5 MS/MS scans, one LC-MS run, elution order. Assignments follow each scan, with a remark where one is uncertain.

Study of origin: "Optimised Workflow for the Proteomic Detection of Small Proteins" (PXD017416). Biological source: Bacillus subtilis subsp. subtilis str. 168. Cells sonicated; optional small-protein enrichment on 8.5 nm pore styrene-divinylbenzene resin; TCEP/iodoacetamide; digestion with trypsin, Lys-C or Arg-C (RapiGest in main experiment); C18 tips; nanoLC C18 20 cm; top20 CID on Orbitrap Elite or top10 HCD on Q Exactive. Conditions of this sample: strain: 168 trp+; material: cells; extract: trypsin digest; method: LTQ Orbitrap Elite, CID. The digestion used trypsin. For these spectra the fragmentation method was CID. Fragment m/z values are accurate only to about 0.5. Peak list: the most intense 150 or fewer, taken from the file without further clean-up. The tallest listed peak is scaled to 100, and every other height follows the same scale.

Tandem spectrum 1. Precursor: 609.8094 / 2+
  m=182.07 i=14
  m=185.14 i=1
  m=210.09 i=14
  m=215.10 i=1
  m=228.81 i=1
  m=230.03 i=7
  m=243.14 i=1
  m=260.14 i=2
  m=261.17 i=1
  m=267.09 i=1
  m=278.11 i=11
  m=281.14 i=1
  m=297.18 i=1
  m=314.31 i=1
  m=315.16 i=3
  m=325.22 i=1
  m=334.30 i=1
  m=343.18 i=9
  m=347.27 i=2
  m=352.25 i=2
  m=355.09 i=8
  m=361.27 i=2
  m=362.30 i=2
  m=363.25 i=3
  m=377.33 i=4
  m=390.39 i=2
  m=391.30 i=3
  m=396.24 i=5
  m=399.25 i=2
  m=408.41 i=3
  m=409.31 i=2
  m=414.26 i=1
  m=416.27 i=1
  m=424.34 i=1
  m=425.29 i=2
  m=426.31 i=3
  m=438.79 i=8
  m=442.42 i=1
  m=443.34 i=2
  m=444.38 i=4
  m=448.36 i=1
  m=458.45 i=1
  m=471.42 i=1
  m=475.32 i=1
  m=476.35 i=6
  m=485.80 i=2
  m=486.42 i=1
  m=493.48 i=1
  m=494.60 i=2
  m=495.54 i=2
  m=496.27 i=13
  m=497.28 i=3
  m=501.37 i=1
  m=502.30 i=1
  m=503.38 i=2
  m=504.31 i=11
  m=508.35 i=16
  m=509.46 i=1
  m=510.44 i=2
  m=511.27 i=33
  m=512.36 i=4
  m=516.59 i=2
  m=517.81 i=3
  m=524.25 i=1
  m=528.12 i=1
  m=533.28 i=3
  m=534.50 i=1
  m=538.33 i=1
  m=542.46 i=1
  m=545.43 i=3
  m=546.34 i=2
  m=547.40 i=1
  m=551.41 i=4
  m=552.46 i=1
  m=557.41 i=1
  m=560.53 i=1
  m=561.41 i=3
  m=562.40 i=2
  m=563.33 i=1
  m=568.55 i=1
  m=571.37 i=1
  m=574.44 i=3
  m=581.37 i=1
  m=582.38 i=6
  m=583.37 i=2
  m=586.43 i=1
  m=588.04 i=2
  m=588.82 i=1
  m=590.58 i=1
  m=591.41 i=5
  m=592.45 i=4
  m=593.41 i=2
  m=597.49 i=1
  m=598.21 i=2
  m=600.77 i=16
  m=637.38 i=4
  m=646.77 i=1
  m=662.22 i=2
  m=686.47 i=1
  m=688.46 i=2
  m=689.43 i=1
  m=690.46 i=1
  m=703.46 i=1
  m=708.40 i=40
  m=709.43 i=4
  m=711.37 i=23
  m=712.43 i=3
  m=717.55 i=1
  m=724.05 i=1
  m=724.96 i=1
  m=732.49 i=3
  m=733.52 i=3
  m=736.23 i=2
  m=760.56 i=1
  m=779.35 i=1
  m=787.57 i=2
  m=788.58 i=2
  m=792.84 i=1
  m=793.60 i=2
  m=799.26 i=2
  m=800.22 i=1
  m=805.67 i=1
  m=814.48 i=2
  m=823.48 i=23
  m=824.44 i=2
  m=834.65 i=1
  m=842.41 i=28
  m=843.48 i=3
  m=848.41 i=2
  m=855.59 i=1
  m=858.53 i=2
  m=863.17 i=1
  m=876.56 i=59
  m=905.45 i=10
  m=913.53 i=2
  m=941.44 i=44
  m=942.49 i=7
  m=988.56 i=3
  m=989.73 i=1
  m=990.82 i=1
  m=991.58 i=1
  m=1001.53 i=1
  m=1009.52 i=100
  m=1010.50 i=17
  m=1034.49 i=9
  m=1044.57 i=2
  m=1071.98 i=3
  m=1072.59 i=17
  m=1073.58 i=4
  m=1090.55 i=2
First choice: [Carbamidomethyl]-DGIPAYLAADR
Match probability: 0.80
Lower-ranked matches: D[Carbamidomethyl]GIPAYLAADR (confidence 0.05)
Protein's organism: Bacillus subtilis
Precursor neutral mass: 1217.604 Da
Ions assigned (best match): 545.43: y5, 708.40: y6 +Y, 355.09: y6++, 876.56: y8 +PA, 438.79: y8++, 230.03: b2 +[Carbamidomethyl]-DG, 343.18: b3 +I, 511.27: b5 +PA, 315.16: a3, 600.77: precursor-H2O++, 512.36: b5 M+1, 709.43: y6 M+1

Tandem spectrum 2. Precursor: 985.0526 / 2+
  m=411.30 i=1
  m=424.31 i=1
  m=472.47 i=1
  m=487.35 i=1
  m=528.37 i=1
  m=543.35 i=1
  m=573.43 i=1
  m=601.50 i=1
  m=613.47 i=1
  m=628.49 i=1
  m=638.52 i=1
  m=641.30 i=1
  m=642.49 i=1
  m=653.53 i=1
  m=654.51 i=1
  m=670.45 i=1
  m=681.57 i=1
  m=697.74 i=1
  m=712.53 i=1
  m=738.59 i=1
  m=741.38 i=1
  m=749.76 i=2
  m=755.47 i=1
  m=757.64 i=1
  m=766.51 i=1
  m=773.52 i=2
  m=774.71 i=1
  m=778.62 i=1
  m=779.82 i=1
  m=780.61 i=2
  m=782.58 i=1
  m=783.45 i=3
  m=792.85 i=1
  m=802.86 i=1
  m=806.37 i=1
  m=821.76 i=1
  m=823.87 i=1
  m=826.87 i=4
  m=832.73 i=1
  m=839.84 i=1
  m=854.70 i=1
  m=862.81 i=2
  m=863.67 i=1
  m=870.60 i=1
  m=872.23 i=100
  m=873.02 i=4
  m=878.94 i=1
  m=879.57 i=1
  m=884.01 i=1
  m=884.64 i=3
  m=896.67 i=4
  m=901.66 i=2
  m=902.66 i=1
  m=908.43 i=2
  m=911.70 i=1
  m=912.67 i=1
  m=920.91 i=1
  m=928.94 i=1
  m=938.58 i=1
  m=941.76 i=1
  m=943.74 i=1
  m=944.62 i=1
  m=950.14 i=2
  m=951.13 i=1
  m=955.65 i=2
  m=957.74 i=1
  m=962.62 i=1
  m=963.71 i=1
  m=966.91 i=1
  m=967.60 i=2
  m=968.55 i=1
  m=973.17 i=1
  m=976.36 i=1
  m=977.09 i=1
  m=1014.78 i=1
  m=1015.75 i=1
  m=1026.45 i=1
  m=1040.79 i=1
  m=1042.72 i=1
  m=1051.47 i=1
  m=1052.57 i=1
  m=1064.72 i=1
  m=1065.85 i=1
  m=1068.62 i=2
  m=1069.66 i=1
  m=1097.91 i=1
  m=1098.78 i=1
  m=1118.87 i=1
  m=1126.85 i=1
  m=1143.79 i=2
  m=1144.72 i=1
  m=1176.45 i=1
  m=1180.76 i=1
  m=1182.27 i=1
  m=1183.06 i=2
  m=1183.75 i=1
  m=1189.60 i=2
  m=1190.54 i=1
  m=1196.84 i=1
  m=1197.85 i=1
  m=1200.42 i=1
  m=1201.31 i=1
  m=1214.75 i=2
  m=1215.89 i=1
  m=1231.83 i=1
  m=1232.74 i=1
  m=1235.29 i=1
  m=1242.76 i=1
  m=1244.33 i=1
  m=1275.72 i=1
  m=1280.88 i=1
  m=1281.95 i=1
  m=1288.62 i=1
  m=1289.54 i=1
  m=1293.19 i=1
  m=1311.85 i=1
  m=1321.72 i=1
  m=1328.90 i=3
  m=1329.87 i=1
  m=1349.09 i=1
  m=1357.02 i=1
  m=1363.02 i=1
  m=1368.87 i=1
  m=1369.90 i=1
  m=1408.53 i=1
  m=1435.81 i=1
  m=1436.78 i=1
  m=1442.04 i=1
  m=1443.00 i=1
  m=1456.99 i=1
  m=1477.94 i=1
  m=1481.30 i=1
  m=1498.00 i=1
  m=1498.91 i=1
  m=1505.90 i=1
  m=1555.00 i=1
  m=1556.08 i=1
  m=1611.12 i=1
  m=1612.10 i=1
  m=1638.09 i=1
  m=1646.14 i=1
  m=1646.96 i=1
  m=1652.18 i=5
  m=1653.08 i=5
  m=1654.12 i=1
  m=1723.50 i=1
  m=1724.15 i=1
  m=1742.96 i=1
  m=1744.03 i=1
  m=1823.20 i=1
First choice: [Delta:H(2)C(2)]-KYPLLNAEIQGDELIVK
Match probability: 0.80
Precursor neutral mass: 1968.091 Da
Ions assigned: 1214.75: y11, 1328.90: y12 +N, 1652.18: y15 +PLL, 884.64: y8-NH3, 1215.89: y11 M+1, 1329.87: y12 M+1, 1653.08: y15 M+1

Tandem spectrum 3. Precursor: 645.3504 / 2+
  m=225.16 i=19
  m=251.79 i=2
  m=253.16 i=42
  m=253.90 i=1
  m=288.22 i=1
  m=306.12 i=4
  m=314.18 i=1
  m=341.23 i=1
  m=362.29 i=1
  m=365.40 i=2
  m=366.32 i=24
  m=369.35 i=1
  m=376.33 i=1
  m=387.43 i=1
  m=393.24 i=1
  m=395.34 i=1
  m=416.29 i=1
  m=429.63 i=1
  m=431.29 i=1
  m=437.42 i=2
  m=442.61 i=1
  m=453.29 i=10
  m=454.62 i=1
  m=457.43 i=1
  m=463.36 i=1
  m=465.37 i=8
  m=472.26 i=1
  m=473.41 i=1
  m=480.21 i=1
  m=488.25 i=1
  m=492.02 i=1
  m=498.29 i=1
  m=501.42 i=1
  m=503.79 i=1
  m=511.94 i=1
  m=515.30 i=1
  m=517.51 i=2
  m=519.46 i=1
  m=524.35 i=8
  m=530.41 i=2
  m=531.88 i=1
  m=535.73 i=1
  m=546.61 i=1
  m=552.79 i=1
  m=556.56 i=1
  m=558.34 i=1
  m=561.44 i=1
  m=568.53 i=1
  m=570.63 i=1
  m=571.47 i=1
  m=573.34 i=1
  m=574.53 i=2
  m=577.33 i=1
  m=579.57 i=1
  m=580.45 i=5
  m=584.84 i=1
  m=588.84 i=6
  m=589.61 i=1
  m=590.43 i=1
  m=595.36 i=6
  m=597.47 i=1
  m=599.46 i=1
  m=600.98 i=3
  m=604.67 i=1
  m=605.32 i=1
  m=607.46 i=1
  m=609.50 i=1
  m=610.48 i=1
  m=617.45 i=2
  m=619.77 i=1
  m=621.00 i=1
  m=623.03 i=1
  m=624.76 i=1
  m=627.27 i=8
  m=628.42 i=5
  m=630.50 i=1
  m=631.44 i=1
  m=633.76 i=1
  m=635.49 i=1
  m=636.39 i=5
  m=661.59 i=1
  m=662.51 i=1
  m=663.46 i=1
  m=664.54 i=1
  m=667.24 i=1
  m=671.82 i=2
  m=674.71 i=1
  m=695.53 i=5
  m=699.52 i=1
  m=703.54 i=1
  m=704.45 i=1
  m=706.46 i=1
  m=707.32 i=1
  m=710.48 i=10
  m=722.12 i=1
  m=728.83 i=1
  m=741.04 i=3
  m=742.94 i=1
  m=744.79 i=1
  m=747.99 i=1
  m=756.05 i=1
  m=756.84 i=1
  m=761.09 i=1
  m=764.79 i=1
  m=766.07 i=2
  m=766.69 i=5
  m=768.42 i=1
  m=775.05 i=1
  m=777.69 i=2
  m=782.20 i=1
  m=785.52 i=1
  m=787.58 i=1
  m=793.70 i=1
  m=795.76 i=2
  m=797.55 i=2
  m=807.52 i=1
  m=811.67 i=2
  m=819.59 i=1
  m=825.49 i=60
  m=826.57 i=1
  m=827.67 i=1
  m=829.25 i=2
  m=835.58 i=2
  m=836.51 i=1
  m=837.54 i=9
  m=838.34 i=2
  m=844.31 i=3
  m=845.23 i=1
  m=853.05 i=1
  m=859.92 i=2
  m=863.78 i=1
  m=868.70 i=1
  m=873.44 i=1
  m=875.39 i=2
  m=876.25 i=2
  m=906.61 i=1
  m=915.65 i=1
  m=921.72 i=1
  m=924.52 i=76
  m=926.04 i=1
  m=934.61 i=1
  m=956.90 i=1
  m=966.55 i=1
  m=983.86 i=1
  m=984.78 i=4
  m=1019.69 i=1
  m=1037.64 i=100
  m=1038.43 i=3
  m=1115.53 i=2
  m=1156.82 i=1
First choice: [Delta:H(2)C(2)]-ILIVDDAAFMR
Match probability: 0.70
Precursor neutral mass: 1288.686 Da
Ions assigned: 306.12: y2 +MR, 453.29: y3 +F, 524.35: y4 +A, 595.36: y5 +A, 710.48: y6 +D, 825.49: y7 +D, 924.52: y8 +V, 1037.64: y9 +I, 253.16: b2 +[Delta:H(2)C(2)]-IL, 366.32: b3 +I, 465.37: b4 +V, 580.45: b5 +D, 695.53: b6 +D, 766.69: b7 +A, 837.54: b8 +A, 984.78: b9 +F, 225.16: a2, 437.42: a4, 636.39: precursor-H2O++, 826.57: y7 M+1

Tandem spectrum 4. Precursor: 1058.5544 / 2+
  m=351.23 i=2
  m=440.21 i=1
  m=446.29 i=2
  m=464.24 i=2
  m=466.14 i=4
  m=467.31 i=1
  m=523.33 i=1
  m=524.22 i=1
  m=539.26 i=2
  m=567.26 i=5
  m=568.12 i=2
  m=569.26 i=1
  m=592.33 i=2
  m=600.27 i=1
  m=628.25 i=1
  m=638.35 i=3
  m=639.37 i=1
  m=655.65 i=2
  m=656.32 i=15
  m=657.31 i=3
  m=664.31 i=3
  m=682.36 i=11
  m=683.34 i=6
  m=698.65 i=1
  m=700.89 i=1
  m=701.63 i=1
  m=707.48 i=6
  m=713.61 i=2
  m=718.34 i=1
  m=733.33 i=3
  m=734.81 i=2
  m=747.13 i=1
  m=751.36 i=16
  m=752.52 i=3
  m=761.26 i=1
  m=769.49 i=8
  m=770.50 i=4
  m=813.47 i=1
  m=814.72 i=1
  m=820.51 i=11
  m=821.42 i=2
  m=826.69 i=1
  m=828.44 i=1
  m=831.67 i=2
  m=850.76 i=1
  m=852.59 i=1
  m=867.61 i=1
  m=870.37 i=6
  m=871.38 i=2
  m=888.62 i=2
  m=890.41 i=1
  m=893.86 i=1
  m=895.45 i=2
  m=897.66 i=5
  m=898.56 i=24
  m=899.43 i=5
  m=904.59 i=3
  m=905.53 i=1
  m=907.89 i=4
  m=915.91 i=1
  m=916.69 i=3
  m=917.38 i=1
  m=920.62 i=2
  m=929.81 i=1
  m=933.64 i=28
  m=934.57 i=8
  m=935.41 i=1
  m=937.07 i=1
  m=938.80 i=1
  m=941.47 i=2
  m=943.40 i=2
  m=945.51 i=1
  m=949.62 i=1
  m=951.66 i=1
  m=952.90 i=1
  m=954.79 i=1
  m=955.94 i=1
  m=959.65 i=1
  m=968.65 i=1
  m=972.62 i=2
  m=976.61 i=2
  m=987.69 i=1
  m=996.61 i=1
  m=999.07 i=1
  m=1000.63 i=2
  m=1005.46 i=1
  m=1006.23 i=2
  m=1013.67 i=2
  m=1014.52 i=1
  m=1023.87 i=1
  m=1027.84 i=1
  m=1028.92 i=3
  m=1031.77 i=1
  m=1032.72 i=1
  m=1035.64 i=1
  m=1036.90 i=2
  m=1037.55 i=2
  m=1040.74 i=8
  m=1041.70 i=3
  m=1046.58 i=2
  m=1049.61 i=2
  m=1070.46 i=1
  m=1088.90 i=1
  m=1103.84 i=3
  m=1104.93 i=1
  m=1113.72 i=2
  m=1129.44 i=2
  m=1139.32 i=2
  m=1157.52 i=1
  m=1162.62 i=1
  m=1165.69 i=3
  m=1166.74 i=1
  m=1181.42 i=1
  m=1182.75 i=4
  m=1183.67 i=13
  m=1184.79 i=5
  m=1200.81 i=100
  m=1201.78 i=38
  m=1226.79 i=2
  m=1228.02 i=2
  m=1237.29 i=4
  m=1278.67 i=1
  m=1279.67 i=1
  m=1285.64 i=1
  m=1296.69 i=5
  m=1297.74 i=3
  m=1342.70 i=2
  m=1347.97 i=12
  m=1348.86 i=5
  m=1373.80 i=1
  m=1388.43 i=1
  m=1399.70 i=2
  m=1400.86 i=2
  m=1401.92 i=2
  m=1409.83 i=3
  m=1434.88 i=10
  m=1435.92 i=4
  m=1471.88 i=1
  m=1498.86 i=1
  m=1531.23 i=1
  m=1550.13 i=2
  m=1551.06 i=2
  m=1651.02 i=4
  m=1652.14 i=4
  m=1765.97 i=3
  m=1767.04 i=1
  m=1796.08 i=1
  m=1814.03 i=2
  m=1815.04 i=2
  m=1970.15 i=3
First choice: [Delta:H(2)C(2)]-IYYTDSFPGIILDQLGFK
Match probability: 0.85
Calculated monoisotopic mass: 2115.0928 Da
Mass error: +0.7 ppm
Protein's organism: Bacillus subtilis
Precursor neutral mass: 2115.094 Da
Ions assigned: 707.48: y6, 820.51: y7 +L, 933.64: y8 +I, 1046.58: y9 +I, 1103.84: y10 +G, 1200.81: y11 +P, 1347.97: y12 +F, 1434.88: y13 +S, 1651.02: y15 +TD, 1814.03: y16 +Y, 567.26: b4, 682.36: b5 +D, 769.49: b6 +S, 1183.67: b10, 1296.69: b11 +I, 1409.83: b12 +L, 1765.97: b15 +DQL, 1970.15: b17 +GF, 1182.75: y11-H2O, 664.31: b5-H2O, 751.36: b6-H2O, 1165.69: b10-H2O, 888.62: a7, 898.56: b7-H2O or y16-H2O++, 683.34: b5 M+1, 752.52: b6-H2O M+1, 770.50: b6 M+1, 821.42: y7 M+1, 934.57: y8 M+1, 1104.93: y10 M+1, 1166.74: b10-H2O M+1, 1184.79: b10 M+1, 1201.78: y11 M+1, 1297.74: b11 M+1, 1348.86: y12 M+1, 1435.92: y13 M+1, 1652.14: y15 M+1, 1767.04: b15 M+1, 1815.04: y16 M+1

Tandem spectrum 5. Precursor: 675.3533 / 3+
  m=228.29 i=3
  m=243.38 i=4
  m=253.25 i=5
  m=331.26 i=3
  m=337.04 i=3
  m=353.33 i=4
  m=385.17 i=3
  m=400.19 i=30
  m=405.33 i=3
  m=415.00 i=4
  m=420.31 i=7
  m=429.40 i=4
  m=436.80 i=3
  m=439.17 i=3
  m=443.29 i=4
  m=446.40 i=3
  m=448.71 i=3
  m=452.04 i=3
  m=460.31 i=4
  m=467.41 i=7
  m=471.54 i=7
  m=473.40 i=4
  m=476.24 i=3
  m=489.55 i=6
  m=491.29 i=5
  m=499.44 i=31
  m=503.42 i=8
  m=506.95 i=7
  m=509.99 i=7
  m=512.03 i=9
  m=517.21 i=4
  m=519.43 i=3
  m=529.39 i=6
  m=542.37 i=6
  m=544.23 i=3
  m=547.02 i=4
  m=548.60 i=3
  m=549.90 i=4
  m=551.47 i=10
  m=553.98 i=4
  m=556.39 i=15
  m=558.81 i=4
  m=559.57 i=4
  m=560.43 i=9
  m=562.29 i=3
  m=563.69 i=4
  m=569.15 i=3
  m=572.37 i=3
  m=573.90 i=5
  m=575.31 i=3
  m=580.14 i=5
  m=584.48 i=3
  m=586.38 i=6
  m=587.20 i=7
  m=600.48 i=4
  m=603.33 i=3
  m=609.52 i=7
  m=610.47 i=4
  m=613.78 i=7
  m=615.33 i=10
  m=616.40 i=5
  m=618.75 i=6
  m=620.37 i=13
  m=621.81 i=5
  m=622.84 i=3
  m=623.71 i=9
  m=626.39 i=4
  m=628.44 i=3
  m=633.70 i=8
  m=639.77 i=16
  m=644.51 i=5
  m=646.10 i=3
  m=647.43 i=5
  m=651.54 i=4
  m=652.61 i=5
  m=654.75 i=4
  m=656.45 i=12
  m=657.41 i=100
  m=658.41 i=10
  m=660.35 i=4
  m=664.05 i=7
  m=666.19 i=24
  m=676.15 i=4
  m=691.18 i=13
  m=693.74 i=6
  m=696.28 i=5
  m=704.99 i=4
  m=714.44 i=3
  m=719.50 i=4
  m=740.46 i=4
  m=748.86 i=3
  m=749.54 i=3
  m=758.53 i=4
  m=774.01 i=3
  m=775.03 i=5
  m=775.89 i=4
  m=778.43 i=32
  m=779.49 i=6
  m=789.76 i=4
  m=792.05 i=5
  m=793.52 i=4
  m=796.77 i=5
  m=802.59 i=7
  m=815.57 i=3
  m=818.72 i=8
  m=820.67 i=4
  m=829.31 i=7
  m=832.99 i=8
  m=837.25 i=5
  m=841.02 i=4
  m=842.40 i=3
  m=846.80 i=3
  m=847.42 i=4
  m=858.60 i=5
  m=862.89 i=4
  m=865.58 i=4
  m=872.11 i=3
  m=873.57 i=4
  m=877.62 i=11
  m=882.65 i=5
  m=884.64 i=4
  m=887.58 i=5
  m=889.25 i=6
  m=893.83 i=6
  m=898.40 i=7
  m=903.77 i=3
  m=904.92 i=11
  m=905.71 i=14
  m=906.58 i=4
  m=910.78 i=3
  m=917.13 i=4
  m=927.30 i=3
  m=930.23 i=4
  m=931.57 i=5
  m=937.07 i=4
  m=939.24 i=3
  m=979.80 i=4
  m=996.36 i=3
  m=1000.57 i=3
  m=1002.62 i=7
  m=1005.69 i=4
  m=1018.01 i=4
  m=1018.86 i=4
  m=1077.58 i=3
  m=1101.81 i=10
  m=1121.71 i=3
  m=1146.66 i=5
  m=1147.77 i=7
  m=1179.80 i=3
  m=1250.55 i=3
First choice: TIEELTAFLQVSAEAC[Carbamidomethyl]IK at M+1
Match probability: 0.99
Formula: C89H147N21O30S
Calculated monoisotopic mass: 2022.0343 Da
Protein's organism: Bacillus subtilis
Precursor neutral mass: 2023.038 Da (M+1 peak)
Ions assigned: 420.31: y3 +C[Carbamidomethyl]IK, 491.29: y4 +A, 620.37: y5 +E, 691.18: y6 +A, 778.43: y7 +S, 877.62: y8 +V, 503.42: y9++ +Q, 633.70: y11++ +FL, 904.92: y16++, 586.38: b5, 1146.66: b10, 623.71: b11++ +V, 779.49: y7 M+1